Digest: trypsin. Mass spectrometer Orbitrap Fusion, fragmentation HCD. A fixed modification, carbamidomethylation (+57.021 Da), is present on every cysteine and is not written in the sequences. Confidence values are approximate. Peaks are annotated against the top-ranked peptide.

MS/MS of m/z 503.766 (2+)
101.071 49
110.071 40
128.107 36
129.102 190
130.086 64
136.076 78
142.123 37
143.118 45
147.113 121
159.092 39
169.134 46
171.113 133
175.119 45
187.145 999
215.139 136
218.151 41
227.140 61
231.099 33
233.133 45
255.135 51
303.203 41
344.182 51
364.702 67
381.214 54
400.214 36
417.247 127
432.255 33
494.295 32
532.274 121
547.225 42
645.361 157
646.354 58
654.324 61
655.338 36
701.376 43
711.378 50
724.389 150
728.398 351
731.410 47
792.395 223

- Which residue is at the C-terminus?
  Lysine (K).

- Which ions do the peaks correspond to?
  y1 147.113, y3 303.203, y4 417.247, y5 532.274, y6 645.361, y7 792.395, b2 215.139, y1-H2O 129.102, y1-NH3 130.086, y7-CH4SO 728.398, a2 187.145

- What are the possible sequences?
  TIM[+15.9949]IDNGVK, 0.99

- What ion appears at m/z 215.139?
  The m/z 215.139 peak is b2, meaning the first 2 residues (TI), charge 1+.